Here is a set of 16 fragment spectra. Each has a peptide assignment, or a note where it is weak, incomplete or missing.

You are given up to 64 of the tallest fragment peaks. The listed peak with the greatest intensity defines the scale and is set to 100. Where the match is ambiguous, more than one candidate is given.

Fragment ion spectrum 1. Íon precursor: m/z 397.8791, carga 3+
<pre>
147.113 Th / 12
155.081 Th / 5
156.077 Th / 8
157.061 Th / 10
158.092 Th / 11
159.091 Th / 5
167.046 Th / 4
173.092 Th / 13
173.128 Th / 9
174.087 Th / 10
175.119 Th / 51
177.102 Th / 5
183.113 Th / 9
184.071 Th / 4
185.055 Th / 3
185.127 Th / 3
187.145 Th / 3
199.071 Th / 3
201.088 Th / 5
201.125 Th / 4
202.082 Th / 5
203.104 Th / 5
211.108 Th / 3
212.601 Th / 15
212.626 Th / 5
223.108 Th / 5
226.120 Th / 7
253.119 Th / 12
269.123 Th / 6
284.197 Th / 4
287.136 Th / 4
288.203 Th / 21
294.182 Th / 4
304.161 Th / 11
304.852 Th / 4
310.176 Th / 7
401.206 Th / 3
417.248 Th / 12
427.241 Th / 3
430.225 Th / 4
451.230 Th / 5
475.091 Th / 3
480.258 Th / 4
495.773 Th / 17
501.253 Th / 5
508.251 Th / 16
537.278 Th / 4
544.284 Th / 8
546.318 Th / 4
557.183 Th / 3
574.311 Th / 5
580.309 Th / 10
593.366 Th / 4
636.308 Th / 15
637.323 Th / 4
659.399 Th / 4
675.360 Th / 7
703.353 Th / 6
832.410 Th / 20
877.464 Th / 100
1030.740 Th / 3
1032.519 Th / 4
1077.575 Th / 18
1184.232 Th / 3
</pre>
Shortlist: {"EALAM(ox)GSRALR selected as M+1": "45%", "something else": "55%"}
What each peak is: y1-NH3 at 158.092; a2 at 173.092; y1 at 175.119; internal AL at 185.127; b2 at 201.088; y2 at 288.203; y8-H2O++ at 430.225; y9++ at 495.773; y6 at 659.399; b8 at 832.410; y8 at 877.464

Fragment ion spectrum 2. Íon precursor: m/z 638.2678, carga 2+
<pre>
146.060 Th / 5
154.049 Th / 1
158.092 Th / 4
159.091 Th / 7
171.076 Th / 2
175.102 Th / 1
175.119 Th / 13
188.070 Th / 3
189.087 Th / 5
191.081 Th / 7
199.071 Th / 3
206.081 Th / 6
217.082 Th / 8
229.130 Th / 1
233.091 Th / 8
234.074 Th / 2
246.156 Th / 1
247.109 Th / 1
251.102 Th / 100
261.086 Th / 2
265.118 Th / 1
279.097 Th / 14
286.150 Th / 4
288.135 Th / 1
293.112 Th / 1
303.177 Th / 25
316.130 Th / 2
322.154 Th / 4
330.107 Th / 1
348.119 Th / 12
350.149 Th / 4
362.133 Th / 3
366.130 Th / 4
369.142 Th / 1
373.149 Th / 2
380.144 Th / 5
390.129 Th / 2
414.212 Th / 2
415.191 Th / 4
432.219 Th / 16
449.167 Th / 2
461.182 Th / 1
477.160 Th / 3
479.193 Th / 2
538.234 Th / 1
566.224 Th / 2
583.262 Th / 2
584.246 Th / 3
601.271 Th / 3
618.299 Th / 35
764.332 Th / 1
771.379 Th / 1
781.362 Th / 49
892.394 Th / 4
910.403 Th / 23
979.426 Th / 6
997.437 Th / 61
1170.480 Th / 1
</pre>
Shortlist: {"DYSEYWEGAR": "99%"}
Chemical formula: C57H74N14O20 | Theoretical neutral mass: 1274.5204 Da | Precursor error: +0.5 ppm | Matched intensity: 90% | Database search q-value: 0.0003
What each peak is: y1-NH3 at 158.092; immonium W at 159.091; y1 at 175.119; internal SE-CO at 189.087; internal SE-H2O at 199.071; internal SE at 217.082; y2-NH3 at 229.130; y2 at 246.156; a2 at 251.102; b2-H2O at 261.086; internal EY-CO at 265.118; b2 at 279.097; y3-NH3 at 286.150; internal WE-CO at 288.135; internal EY at 293.112; y3 at 303.177; internal WE at 316.130; internal YW-CO at 322.154; b3-H2O at 348.119; internal YW at 350.149; internal YSE-H2O at 362.133; b3 at 366.130; internal WEG at 373.149; internal YSE at 380.144; y4-H2O at 414.212; y4-NH3 at 415.191; y4 at 432.219; internal EYW-H2O at 461.182; b4-H2O at 477.160; internal EYW at 479.193; internal SEYW at 566.224; y5-NH3 at 601.271; y5 at 618.299; y6-NH3 at 764.332; y6 at 781.362; y7-H2O at 892.394; y7 at 910.403; y8-H2O at 979.426; y8 at 997.437

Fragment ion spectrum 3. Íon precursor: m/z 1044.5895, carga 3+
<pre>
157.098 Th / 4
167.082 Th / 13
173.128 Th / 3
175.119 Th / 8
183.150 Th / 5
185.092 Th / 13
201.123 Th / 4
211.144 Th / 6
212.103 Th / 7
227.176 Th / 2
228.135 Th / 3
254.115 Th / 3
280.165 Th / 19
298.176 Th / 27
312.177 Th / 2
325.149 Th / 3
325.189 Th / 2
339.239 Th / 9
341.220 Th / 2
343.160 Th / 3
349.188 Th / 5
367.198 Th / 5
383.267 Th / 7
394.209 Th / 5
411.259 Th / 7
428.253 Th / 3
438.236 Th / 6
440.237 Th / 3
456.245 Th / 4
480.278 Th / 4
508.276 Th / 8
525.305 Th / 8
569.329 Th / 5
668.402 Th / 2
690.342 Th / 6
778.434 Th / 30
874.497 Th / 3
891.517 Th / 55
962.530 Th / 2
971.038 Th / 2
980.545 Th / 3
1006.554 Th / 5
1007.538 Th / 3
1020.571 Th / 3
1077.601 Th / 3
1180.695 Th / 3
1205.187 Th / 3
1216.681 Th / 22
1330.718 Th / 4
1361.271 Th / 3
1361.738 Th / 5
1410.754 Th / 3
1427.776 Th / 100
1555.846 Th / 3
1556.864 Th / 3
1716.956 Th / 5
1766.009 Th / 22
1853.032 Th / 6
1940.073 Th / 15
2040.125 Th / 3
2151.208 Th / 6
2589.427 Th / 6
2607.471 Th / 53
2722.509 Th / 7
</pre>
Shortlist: {"PSLLNPTGSILVSSPLKPNPLDLPQLQHR": "99%"}
Chemical formula: C141H235N39O41 | Theoretical neutral mass: 3130.7503 Da | Precursor error: -1.1 ppm | Matched intensity: 86% | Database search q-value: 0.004
What each peak is: a2 at 157.098; b2-H2O at 167.082; internal SL-CO at 173.128; y1 at 175.119; internal PL-CO at 183.150; b2 at 185.092; internal SL at 201.123; internal PL at 211.144; internal NP at 212.103; internal LL at 227.176; internal LN at 228.135; b3-H2O at 280.165; b3 at 298.176; y2 at 312.177; internal LNP at 325.189; internal PLK at 339.239; internal LLN at 341.220; internal PTGS at 343.160; a4 at 383.267; b4 at 411.259; internal SLLN at 428.253; y3 at 440.237; internal PTGSI at 456.245; b5-NH3 at 508.276; b5 at 525.305; internal PTGSIL at 569.329; y6 at 778.434; y7-NH3 at 874.497; y7 at 891.517; b10-H2O at 962.530; b10 at 980.545; y8 at 1006.554; y22++ at 1205.187; y10 at 1216.681; y11 at 1330.718; y25++ at 1361.271; y12-NH3 at 1410.754; y12 at 1427.776; y15 at 1766.009; y16 at 1853.032; y17 at 1940.073; y24-H2O at 2589.427; y24 at 2607.471

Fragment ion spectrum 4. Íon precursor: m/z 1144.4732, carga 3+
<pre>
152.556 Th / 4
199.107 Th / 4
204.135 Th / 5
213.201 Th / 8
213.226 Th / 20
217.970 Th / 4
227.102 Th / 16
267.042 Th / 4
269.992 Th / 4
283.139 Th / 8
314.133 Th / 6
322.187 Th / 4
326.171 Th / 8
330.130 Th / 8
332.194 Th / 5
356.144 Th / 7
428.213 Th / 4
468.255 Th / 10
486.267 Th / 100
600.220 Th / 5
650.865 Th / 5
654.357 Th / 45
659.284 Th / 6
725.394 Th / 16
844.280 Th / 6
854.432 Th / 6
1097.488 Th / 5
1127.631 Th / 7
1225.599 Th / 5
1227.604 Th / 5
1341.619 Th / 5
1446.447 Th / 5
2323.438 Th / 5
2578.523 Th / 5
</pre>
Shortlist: {"EAELESPEVM(ox)PEEEDEDDEDGGEEAPAPGGAGK selected as M+1": "90%"}
Chemical formula: C138H208N34O66S | Theoretical neutral mass: 3429.3686 Da | Matched intensity: 67% | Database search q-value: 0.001
What each peak is: internal PE-CO at 199.107; y2 at 204.135; internal PE at 227.102; internal APGG at 283.139; internal ESP at 314.133; internal PEV at 326.171; b3 at 330.130; y4 at 332.194; internal PEE at 356.144; y6 at 486.267; y8 at 654.357; b6 at 659.284; y9 at 725.394; y10 at 854.432

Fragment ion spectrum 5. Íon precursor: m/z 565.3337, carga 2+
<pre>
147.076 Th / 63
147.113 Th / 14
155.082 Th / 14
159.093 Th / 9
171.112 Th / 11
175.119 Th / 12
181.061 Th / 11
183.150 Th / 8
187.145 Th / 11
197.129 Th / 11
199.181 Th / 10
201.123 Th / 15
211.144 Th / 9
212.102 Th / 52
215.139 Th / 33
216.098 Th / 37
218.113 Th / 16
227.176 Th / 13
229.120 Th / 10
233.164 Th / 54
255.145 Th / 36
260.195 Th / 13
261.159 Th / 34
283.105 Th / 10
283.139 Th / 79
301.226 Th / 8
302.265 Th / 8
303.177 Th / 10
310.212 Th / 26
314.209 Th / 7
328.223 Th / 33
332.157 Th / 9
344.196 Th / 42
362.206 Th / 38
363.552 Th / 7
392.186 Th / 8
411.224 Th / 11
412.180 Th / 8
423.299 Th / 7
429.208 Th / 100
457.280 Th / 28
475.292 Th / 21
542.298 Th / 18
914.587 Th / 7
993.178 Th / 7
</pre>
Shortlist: {"FITLLLPGGAQ": "99%"}
Chemical formula: C54H88N12O14 | Theoretical neutral mass: 1128.6543 Da | Precursor error: -1.3 ppm | Matched intensity: 74% | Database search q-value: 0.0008
What each peak is: y1 at 147.076; internal PG at 155.082; internal LP-CO at 183.150; internal IT-CO at 187.145; internal IT-H2O at 197.129; internal LL-CO at 199.181; internal LP at 211.144; internal PGG at 212.102; internal IT at 215.139; y2 at 218.113; internal LL at 227.176; a2 at 233.164; b2 at 261.159; internal PGGA at 283.139; internal ITL-H2O at 310.212; internal ITL at 328.223; y4 at 332.157; b3-H2O at 344.196; b3 at 362.206; y5-NH3 at 412.180; y5 at 429.208; b4-H2O at 457.280; b4 at 475.292; y6 at 542.298

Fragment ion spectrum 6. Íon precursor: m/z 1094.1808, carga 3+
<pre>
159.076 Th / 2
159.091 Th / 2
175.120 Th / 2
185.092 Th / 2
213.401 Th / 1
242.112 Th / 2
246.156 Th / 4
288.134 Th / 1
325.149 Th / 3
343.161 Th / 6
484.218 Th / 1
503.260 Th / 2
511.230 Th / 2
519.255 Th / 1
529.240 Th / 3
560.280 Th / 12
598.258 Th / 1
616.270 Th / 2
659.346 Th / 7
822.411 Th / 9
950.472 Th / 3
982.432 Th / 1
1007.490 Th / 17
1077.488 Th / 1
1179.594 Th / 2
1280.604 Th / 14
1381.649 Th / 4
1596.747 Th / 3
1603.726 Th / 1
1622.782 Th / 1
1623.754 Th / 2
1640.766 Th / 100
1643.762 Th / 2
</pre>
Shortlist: unknown

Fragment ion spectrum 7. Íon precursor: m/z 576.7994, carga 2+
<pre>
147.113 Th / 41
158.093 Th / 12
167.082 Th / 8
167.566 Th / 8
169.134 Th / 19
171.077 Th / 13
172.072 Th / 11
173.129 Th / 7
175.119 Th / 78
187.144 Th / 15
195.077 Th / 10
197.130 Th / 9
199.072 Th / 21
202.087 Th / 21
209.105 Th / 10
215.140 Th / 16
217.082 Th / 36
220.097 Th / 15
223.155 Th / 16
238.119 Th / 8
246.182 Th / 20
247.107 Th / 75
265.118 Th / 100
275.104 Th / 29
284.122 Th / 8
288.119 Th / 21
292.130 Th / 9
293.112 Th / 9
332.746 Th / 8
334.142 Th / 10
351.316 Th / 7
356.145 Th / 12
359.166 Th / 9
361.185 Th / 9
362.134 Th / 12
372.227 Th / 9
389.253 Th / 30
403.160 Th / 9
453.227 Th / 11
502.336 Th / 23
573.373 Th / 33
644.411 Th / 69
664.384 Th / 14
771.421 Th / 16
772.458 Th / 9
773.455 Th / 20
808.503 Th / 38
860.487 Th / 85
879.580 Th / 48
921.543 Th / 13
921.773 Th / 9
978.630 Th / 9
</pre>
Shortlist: {"EYSEAAITIR": "99%"}
Chemical formula: C50H81N13O18 | Theoretical neutral mass: 1151.5823 Da | Precursor error: +1.7 ppm | Matched intensity: 54% | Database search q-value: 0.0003
What each peak is: y1-NH3 at 158.093; y1 at 175.119; internal IT-CO at 187.144; internal IT-H2O at 197.130; internal SE-H2O at 199.072; internal IT at 215.140; internal SE at 217.082; a2 at 265.118; b2-H2O at 275.104; internal SEA at 288.119; b2 at 293.112; b3-H2O at 362.134; y3-NH3 at 372.227; y3 at 389.253; y4 at 502.336; y5 at 573.373; y6 at 644.411; y7 at 773.455; y8 at 860.487

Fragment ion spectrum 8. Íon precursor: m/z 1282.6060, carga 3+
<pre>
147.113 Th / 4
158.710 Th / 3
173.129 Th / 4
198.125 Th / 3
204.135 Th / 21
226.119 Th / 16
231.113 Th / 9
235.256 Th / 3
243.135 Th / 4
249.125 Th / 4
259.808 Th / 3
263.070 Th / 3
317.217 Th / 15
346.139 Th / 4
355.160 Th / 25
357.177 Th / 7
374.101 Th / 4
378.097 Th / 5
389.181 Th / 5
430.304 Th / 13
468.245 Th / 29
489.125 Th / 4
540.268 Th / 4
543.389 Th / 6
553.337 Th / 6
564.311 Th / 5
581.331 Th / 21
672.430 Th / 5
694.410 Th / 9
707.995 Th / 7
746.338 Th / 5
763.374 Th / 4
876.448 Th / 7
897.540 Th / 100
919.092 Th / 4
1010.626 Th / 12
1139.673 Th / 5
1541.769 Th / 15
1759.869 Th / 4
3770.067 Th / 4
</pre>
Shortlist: {"FTASIENILDNLEDM(ox)DFTAFGDDDEIPQELLLGK selected as M+1": "85%", "something else": "15%"}
Chemical formula: C169H258N38O62S | Theoretical neutral mass: 3843.7924 Da | Matched intensity: 87% | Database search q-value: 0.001
What each peak is: y1 at 147.113; internal PQ-CO at 198.125; y2 at 204.135; internal PQ at 226.119; b2-H2O at 231.113; internal IE at 243.135; b2 at 249.125; internal DM(ox) at 263.070; y3 at 317.217; internal PQE at 355.160; internal IEN at 357.177; internal DM(ox)D at 378.097; b4-H2O at 389.181; y4 at 430.304; internal EIPQ at 468.245; y5 at 543.389; internal PQELL at 581.331; y6 at 672.430; internal PQELLL at 694.410; b7-NH3 at 746.338; b7 at 763.374; b8 at 876.448; y8 at 897.540; y9 at 1010.626; y10 at 1139.673; y14 at 1541.769; y16 at 1759.869

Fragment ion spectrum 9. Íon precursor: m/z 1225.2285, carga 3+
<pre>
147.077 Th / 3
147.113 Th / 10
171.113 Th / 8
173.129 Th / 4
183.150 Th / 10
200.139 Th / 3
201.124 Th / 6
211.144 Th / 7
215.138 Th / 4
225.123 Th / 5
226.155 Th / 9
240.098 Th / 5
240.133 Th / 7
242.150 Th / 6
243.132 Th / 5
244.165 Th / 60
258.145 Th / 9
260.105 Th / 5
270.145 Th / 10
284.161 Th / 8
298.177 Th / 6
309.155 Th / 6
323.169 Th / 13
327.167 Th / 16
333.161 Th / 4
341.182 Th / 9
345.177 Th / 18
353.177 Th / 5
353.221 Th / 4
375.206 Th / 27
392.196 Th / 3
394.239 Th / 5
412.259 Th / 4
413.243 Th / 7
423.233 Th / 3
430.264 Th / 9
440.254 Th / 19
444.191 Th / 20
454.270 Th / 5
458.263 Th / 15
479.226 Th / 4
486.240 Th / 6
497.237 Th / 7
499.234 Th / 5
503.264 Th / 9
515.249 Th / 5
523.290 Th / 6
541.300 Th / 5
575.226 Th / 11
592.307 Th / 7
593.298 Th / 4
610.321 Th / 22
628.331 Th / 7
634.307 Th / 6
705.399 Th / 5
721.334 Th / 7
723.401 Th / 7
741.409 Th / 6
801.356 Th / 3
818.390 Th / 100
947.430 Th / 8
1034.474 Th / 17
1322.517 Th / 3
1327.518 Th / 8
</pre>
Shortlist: unknown

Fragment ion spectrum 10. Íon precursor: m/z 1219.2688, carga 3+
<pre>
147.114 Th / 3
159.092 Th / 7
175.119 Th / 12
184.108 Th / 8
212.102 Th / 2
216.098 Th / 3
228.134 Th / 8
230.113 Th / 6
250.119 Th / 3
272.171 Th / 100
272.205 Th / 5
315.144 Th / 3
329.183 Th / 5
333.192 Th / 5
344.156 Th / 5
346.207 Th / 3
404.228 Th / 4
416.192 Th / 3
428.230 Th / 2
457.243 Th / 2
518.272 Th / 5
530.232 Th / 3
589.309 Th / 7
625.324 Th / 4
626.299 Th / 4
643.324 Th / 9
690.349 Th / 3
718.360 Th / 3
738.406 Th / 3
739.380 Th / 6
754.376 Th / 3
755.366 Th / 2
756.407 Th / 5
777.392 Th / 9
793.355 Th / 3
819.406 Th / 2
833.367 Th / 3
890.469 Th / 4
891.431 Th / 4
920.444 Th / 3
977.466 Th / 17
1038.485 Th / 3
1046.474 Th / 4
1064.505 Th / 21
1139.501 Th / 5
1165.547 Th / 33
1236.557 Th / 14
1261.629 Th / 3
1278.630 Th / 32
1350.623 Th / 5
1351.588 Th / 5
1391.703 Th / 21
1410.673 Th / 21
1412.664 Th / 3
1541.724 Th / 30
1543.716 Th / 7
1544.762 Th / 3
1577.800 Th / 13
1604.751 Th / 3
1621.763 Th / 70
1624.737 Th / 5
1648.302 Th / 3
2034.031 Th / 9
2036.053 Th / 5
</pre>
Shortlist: {"SATTWSGQYVGGAEARINTQWLLTSGTTEANAWK": "90%"}
Chemical formula: C161H243N45O53 | Theoretical neutral mass: 3654.7703 Da | Precursor error: +3.9 ppm | Matched intensity: 39% | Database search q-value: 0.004
What each peak is: y1 at 147.114; immonium W at 159.092; internal INT at 329.183; y2 at 333.192; internal NTQ at 344.156; y3 at 404.228; internal TQW at 416.192; internal QWL at 428.230; internal INTQ at 457.243; y4 at 518.272; internal NTQW at 530.232; y5 at 589.309; y6 at 718.360; y7 at 819.406; y8 at 920.444; y9 at 977.466; y10-H2O at 1046.474; y10 at 1064.505; y11 at 1165.547; y12-NH3 at 1261.629; y12 at 1278.630; y13 at 1391.703; b27-NH3++ at 1410.673; y14 at 1577.800; b16-H2O at 1604.751; y30++ at 1648.302; y18 at 2034.031

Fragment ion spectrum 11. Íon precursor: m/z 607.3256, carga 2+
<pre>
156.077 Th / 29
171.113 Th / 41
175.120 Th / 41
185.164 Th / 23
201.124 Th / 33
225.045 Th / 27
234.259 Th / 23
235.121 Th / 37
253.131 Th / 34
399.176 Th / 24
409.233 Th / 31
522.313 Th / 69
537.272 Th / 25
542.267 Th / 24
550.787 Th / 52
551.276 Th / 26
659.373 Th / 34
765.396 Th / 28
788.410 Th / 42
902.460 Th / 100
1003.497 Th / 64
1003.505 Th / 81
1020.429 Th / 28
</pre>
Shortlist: {"IPTNEHLRPH": "99%"}
Chemical formula: C53H84N18O15 | Theoretical neutral mass: 1212.6364 Da | Precursor error: +0.2 ppm | Matched intensity: 61% | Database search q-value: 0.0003
What each peak is: y1 at 156.077; y2-H2O at 235.121; y2 at 253.131; y3 at 409.233; y4 at 522.313; b5-H2O at 537.272; y9-NH3++ at 542.267; y9++ at 550.787; y5 at 659.373; y6 at 788.410; y7 at 902.460; y8 at 1003.505

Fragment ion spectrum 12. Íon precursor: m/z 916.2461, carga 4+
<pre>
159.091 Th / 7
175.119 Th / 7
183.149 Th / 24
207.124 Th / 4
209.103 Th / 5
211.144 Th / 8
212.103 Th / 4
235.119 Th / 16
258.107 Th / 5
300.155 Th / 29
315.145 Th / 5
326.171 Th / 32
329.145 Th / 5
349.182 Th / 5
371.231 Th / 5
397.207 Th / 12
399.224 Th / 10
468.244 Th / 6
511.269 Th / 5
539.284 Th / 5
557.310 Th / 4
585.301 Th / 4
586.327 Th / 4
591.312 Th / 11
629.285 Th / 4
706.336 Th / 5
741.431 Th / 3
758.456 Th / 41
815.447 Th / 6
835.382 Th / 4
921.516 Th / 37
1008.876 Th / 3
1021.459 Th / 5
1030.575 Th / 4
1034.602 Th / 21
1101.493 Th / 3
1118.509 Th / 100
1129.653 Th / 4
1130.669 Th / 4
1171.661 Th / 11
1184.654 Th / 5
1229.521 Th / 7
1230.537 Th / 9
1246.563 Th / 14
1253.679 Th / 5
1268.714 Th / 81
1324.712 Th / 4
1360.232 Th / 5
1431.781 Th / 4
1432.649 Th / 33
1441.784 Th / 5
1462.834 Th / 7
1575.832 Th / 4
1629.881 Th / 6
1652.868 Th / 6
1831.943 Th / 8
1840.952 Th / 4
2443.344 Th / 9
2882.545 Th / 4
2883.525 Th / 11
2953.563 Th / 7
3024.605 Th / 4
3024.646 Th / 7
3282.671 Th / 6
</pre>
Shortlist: {"GIPLDAAAAYYLPR(me2)HLAPNPTYPHLYPPYLIR": "35%", "something else": "65%"}
What each peak is: y1 at 175.119; internal DAA at 258.107; internal LDA at 300.155; internal PLD at 326.171; internal DAAA at 329.145; internal PLDA at 397.207; internal PLDAA at 468.244; internal YPHL at 511.269; internal PLDAAA at 539.284; y9++ at 586.327; y6-NH3 at 741.431; y6 at 758.456; y13++ at 815.447; y7 at 921.516; y25+++ at 1008.876; y8 at 1034.602; y9 at 1171.661; y10 at 1268.714; y22++ at 1360.232; y11 at 1431.781; y23++ at 1441.784; y13 at 1629.881; y15 at 1840.952; y20 at 2443.344; y23 at 2882.545; y23 isotope at 2883.525; y24 at 2953.563; y25 at 3024.605

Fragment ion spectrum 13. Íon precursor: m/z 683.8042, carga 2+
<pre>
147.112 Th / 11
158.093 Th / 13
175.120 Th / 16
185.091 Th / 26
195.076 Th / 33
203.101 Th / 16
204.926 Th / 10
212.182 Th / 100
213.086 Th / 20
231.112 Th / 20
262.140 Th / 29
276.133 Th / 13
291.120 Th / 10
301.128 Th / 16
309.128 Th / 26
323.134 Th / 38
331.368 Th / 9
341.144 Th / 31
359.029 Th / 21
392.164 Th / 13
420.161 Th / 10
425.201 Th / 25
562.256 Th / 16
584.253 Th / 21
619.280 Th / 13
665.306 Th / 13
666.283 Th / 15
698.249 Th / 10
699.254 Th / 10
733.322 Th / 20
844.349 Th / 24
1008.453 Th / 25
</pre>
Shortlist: {"ETQFQNGHYDK": "99%"}
Chemical formula: C59H83N17O21 | Theoretical neutral mass: 1365.5949 Da | Precursor error: -0.8 ppm | Matched intensity: 38% | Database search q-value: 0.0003
What each peak is: y1 at 147.112; a2 at 203.101; b2-H2O at 213.086; y2 at 262.140; internal NGH at 309.128; b3-H2O at 341.144; y3 at 425.201; y4 at 562.256; y5 at 619.280; y6 at 733.322; y7-NH3 at 844.349; y8 at 1008.453

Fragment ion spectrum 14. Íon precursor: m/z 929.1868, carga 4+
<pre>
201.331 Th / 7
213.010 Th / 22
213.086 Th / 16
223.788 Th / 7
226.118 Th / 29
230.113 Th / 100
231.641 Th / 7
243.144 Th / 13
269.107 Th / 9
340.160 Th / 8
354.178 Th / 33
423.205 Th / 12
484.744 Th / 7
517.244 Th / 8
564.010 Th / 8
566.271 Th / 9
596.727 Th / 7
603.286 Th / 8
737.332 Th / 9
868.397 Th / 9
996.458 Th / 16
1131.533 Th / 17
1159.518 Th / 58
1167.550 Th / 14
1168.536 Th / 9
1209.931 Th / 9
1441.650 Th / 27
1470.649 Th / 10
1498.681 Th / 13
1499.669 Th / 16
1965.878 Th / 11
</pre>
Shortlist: {"RHEPYGQQYPGQGPPSGQPPYGGHQPGLYPQQPN": "60%", "something else": "40%"}
What each peak is: y2-NH3 at 213.086; internal QP at 226.118; y2 at 230.113; y3-H2O at 340.160; b3 at 423.205; b7 at 868.397; b8 at 996.458; b9 at 1159.518; b12 at 1441.650; b13 at 1498.681

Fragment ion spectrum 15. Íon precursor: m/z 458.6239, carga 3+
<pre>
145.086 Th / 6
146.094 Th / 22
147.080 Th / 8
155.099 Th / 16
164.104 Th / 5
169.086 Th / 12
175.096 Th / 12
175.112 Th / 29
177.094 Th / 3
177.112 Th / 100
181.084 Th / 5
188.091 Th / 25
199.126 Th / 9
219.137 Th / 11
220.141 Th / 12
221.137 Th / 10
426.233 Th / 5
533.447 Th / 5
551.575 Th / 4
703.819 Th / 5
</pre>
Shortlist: {"ALPAKPALPAKPSL": "30%", "something else": "70%"}
What each peak is: y2 at 219.137

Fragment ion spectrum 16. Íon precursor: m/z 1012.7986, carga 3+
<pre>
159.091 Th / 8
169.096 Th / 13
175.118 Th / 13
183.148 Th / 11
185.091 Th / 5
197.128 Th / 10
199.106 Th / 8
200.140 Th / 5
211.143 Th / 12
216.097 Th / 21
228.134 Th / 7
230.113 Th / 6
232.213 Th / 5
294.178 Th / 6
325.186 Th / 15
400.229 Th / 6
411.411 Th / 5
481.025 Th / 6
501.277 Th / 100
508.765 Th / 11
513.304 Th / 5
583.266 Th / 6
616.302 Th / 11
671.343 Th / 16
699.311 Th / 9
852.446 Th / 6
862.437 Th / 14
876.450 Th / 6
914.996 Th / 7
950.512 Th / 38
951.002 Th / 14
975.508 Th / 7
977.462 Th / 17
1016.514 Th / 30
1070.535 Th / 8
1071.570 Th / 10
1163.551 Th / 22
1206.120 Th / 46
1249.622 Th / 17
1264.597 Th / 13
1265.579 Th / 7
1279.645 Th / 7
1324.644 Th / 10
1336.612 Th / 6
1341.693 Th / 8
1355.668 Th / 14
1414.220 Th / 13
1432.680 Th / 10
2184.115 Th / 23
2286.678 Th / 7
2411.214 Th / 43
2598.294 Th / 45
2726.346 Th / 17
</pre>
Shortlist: {"SQMSTPTLEEEPASNPATWDFVDPTQR selected as M+2": "90%"}
Chemical formula: C130H196N34O48S | Theoretical neutral mass: 3033.3662 Da | Matched intensity: 29% | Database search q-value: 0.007
What each peak is: immonium W at 159.091; y1 at 175.118; b2 at 216.097; y4 at 501.277; y5 at 616.302; y7 at 862.437; y8 at 977.462; y9 at 1163.551; y10 at 1264.597; y12 at 1432.680

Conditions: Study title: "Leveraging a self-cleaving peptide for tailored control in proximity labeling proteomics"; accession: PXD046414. The sample derives from Homo sapiens. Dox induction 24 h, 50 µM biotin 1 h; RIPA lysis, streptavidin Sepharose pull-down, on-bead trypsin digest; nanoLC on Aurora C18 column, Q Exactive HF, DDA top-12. Digestion of the proteins employed trypsin. MS used: Q Exactive HF. Fragments with a clear isotope pattern were recalculated as singly charged ions.